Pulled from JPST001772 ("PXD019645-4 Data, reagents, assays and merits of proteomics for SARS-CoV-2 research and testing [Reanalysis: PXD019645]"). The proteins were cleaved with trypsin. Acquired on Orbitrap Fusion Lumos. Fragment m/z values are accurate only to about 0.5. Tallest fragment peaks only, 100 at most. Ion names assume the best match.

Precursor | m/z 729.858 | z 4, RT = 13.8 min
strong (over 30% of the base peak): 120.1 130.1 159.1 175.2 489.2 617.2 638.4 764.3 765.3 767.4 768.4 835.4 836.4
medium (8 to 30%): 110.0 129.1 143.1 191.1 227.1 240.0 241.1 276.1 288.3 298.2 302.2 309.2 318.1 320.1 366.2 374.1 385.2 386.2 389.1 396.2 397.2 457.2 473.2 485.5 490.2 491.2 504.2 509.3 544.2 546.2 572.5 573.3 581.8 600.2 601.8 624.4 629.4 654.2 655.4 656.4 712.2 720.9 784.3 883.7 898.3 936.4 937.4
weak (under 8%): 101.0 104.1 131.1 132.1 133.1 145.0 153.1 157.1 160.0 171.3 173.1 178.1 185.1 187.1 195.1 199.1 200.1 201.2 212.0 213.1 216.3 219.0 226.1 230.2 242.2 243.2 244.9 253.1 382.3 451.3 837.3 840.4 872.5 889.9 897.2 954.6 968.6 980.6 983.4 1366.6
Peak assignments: y7 at 835.4, b6 at 767.4, immonium W at 159.1, y6 at 764.3, immonium F at 120.1, y5 at 617.2, b6 13C at 768.4, y7 13C at 836.4, y4 at 489.2, y6 13C at 765.3, y1 at 175.2, b11 2+ at 638.4, b5 at 654.2, y8 at 936.4, b15 2+ at 898.3, b10 2+ at 581.8, y4 13C at 490.2, y8 13C at 937.4, y2 at 288.3, immonium H at 110.0, y5 2+ at 309.2, a3 at 374.1, b14 2+ at 840.4, y1-H2O at 157.1, y11 at 1366.6
Possible sequences: {"C[Carbamidomethyl]KLDHIPPNSLFQEDWTAFQNSIR": "very strong, 99%"}
Modified residues: carbamidomethylation on C1 | Calculated mass: 2915.4025 Da | Backbone bonds with an ion: 14 of 23 | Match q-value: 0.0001 | Measured neutral mass: 2915.403 Da | Residues the ladder does not order: C1-H5, P7-S10, F12-Q13, N21-S22